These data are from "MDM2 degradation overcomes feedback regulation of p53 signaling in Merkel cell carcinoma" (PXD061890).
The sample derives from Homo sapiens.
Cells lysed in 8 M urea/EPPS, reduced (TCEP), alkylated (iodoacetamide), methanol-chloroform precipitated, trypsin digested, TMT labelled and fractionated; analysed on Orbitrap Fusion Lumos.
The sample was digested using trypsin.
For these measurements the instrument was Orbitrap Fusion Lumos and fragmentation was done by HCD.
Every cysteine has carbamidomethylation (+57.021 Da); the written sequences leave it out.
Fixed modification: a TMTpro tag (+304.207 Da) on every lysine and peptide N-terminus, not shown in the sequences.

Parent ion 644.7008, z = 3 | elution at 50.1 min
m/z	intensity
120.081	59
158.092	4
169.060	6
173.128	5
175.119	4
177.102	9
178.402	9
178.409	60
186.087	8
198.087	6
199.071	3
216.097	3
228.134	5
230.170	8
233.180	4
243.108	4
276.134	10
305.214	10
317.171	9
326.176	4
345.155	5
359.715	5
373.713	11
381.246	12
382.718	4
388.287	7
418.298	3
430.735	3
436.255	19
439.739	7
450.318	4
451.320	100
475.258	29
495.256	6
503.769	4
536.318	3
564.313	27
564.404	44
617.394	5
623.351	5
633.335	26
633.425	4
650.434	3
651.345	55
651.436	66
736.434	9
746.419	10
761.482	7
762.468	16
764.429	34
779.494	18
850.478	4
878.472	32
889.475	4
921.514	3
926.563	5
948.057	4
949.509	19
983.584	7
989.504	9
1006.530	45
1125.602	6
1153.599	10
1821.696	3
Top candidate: MQSINAGFQSLK (99%)
Mods: only the fixed ones
Calculated monoisotopic mass: 1931.0796 Da
Mass error: +0.5 ppm
Matched intensity: 76%
Cleavages seen: 11 of 11
Organism: Homo sapiens
Residues whose order the peaks leave open: none
Labelled peaks:
451.320: y1
564.404: y2
651.436: y3
779.494: y4
926.563: y5
983.584: y6
436.255: b1
564.313: b2
651.345: b3
764.429: b4
878.472: b5
949.509: b6
1006.530: b7
1153.599: b8
633.425: y3-H2O
761.482: y4-H2O
762.468: y4-NH3
381.246: y4-H2O++
633.335: b3-H2O
746.419: b4-H2O
989.504: b7-NH3
536.318: a2
623.351: a3
736.434: a4
850.478: a5
921.514: a6
1125.602: a8
158.092: int. NA-CO
186.087: int. NA
198.087: int. QS-H2O
216.097: int. QS
228.134: int. IN
243.108: int. NAG
276.134: int. FQ
120.081: F immonium
305.214: tag ion